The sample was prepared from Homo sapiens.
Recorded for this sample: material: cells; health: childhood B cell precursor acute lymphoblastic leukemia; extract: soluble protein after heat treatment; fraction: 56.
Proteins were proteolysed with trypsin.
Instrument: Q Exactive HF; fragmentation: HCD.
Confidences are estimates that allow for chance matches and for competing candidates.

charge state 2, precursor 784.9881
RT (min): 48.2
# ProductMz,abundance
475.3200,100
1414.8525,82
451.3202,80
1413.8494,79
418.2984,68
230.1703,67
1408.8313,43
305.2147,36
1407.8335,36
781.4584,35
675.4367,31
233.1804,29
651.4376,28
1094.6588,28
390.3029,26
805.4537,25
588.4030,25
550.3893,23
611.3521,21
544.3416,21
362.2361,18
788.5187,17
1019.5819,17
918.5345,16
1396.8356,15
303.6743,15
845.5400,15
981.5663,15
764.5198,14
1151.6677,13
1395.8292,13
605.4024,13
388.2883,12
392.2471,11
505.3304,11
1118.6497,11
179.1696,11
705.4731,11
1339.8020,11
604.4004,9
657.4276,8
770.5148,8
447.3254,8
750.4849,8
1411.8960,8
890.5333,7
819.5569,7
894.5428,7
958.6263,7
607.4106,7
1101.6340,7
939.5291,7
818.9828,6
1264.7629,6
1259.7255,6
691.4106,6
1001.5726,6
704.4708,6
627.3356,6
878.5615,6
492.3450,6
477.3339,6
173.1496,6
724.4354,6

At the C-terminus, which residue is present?
K (lysine).

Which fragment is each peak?
451.3202 = y1, 611.3521 = y2, 724.4354 = y3, 781.4584 = y4, 894.5428 = y5, 981.5663 = y6, 1094.6588 = y7, 362.2361 = b1, 475.3200 = b2, 588.4030 = b3, 675.4367 = b4, 788.5187 = b5, 845.5400 = b6, 958.6263 = b7, 1118.6497 = b8, 657.4276 = b4-H2O, 770.5148 = b5-H2O, 447.3254 = a2, 305.2147 = intact tag

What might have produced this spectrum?
  (+304.21)-GLLSIGLC(+57.02)K(+304.21) (confidence 99%)

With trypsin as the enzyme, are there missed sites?
Count: 0.

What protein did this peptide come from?
Medium-chain acyl-CoA ligase ACSF2, mitochondrial (ACSF2, Q96CM8), residues 115 to 123.

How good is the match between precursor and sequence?
Calculated m/z 784.9881 implies an error of 0.0 ppm.

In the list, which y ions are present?
y1, y2, y3, y4, y5, y6 and y7.